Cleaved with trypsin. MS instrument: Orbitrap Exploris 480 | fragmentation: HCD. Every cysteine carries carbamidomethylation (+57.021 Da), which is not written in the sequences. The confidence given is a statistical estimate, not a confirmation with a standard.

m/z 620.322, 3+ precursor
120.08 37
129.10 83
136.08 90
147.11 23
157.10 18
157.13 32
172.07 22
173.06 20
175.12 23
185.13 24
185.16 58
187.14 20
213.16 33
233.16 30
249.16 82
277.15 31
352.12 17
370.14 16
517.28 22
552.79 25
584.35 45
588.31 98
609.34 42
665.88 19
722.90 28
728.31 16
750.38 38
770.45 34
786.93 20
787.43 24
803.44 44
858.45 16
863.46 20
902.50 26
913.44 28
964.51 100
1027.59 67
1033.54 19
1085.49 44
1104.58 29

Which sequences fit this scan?
1) DGNGANLLAMVSKPGTASR	0.99

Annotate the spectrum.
[(173.06, "b2+"), (175.12, "y1+"), (517.28, "y10++"), (552.79, "y11++"), (588.31, "y6+"), (609.34, "y12++"), (665.88, "y13++"), (722.90, "y14++"), (786.93, "y16++"), (787.43, "y16++ isotope"), (803.44, "y8+"), (863.46, "y18-H2O++"), (902.50, "y9+"), (1033.54, "y10+"), (1104.58, "y11+")]

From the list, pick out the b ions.
b2.

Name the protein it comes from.
LysM domain-containing protein (RL1535, Q1MJ30, Rhizobium johnstonii), residues 274 to 292 (other genes whose proteins hold it: 6).

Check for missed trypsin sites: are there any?
No missed sites.